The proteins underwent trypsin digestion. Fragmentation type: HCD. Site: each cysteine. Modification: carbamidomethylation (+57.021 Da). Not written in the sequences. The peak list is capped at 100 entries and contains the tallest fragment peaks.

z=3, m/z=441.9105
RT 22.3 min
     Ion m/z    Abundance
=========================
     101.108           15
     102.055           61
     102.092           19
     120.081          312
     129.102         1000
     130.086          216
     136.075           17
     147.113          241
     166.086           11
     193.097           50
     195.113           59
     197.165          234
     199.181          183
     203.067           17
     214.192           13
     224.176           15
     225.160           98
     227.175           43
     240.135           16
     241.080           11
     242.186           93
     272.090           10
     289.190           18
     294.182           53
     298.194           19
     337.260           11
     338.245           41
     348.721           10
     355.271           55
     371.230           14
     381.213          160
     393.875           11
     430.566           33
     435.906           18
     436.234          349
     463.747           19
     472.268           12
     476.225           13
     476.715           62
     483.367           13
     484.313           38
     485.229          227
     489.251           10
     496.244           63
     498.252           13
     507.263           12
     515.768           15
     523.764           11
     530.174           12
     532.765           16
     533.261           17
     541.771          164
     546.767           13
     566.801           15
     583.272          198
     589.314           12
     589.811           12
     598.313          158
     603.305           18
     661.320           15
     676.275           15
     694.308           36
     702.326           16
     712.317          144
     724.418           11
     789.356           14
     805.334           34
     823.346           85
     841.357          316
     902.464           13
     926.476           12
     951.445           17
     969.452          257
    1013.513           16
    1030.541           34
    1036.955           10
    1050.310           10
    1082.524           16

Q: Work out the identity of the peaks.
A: 147.113: y1 +K | 294.182: y2 +F | 381.213: y3 +S | 496.244: y4 +D | 583.272: y5 +S | 712.317: y6 +E | 841.357: y7 +E | 969.452: y8 +K | 485.229: y8++ | 1082.524: y9 +I | 541.771: y9++ | 598.313: y10++ +I | 242.186: b2 +KI | 355.271: b3 +I | 483.367: b4 +K | 371.230: b6++ +EE | 1030.541: b9 +SDS | 515.768: b9++ | 589.314: b10++ +F | 129.102: y1-H2O | 130.086: y1-NH3 | 694.308: y6-H2O | 823.346: y7-H2O | 951.445: y8-H2O | 476.225: y8-H2O++ | 476.715: y8-NH3++ | 532.765: y9-H2O++ | 533.261: y9-NH3++ | 224.176: b2-H2O | 225.160: b2-NH3 | 337.260: b3-H2O | 338.245: b3-NH3 | 298.194: b5-NH3++ | 724.418: b6-NH3 | 926.476: b8-NH3 | 463.747: b8-NH3++ | 1013.513: b9-NH3 | 507.263: b9-NH3++ | 101.108: a1 | 214.192: a2 | 435.906: prec-H2O+++ | 436.234: prec-NH3+++ | 199.181: II-CO internal | 203.067: SD internal | 227.175: II internal | 484.313: IIKE internal | 102.055: imm(E) | 120.081: imm(F) | 589.811: b10++ isotope

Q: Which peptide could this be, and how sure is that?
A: KIIKEESDSFK
P(correct): 99%
Next best: none found

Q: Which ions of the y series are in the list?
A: y1, y2, y3, y4, y5, y6, y7, y8, y9 and y10.

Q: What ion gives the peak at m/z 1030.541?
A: Ion b9 is the peak at m/z 1030.541: the first 9 residues (KIIKEESDS), charge 1+.